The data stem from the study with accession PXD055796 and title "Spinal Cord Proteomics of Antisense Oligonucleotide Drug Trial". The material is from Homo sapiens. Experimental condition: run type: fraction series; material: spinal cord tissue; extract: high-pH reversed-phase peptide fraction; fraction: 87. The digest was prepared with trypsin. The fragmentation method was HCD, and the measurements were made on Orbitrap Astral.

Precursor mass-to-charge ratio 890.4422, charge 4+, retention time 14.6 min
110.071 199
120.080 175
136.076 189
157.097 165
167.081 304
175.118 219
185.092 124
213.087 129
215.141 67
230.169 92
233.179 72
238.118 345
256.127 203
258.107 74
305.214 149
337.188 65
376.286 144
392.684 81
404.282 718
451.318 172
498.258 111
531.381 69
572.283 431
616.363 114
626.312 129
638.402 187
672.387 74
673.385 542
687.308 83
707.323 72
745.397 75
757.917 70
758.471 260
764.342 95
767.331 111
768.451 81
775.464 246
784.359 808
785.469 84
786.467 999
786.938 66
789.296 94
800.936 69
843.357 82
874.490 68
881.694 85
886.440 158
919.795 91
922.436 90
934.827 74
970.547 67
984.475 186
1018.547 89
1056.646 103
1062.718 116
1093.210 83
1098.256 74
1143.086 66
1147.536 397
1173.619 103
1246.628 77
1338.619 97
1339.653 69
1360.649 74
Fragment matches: {"175.118": "y1", "572.283": "y4", "687.308": "y5", "784.359": "y6", "392.684": "y6²⁺", "984.475": "y8", "1147.536": "y9", "1360.649": "y11", "1338.619": "y22²⁺", "404.282": "b1", "616.363": "b3", "673.385": "b4", "786.467": "b5", "970.547": "b7", "767.331": "y6-NH3", "768.451": "b5-H2O", "376.286": "a1", "758.471": "a5", "157.097": "internal PS-CO", "167.081": "internal PS-H2O", "185.092": "internal PS", "213.087": "internal PD", "238.118": "internal PSA-H2O", "256.127": "internal PSA", "258.107": "internal EQ", "498.258": "internal PSALE", "626.312": "internal PSALEQ", "110.071": "imm(H)", "120.080": "imm(F)", "136.076": "imm(Y)", "305.214": "tag ion"}
Candidates, best first: {"[TMTpro]-VPDGLPSALEQLYMEHNNVYTVPDSYFR": "99%"}
Modified residues: a TMTpro tag on the N-terminus; Chemical formula: C155[13C]7H241N37[15N]2O49S; Calculated mass: 3557.7462 Da; Precursor mass error: -1.8 ppm; Intensity explained: 71%; Bond coverage: 13 of 27; Protein's organism: Homo sapiens; Residues whose order the peaks leave open: P2-D3, A8-N17, N18-V19, T21-V22, S25-F27